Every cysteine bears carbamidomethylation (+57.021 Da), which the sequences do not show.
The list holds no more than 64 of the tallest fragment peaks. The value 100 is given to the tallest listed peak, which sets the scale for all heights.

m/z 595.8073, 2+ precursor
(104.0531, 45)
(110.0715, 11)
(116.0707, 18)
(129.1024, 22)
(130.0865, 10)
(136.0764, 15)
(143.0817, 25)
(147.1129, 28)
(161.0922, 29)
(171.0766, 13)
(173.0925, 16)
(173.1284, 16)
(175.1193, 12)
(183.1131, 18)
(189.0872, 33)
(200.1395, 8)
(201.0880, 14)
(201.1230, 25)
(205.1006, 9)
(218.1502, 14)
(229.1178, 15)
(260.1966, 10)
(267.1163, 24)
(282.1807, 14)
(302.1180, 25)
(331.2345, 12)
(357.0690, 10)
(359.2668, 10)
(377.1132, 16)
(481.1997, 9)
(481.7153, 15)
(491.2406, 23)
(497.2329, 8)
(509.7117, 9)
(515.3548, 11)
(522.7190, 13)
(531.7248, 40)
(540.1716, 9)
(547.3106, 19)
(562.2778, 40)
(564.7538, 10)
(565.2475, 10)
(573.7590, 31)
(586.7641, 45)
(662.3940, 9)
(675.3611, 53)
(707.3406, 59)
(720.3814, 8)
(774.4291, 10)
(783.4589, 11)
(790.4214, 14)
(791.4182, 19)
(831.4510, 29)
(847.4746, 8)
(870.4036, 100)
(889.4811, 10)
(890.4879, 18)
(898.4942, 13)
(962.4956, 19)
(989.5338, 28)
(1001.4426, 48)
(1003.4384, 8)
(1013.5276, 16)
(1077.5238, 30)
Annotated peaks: 147.1129: y1, 260.1966: y2, 359.2668: y3, 515.3548: y5, 662.3940: y6, 847.4746: y8, 962.4956: y9, 1077.5238: y10, 229.1178: b2, 129.1024: y1-18, 130.0865: y1-17, 898.4942: y9-64, 1013.5276: y10-64, 201.1230: a2, 104.0531: immonium M
Best hit: IDDGQM[Oxidation]GVVLK - near certain, 99%
Mods: oxidation on M6; Molecular formula: C50H87N13O18S; Theoretical neutral mass: 1189.6013 Da; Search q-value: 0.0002; Source protein: tRNA sulfurtransferase (thiI, Q9KTK8); Position in protein: 255-265; Observed mass: 1189.600 Da
Further peaks fit a co-eluting peptide: STMYCTDIAK (2+, m/z 595.26): 189.0872: b2, 218.1502: y2, 331.2345: y3, 547.3106: y5, 707.3406: y6, 870.4036: y7, 1001.4426: y8

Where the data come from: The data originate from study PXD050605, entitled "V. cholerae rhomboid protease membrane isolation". In terms of species, the sample is from Vibrio cholerae O1 biovar El Tor str. N16961. Membrane fractions of Vibrio cholerae wild type, a glpG deletion mutant and an rssP insertion mutant were compared by label-free proteomics. The aim was to find proteins that need the rhomboid proteases GlpG or RssP for membrane localization. Protease for the digest: trypsin. The instrument was Orbitrap Fusion Lumos.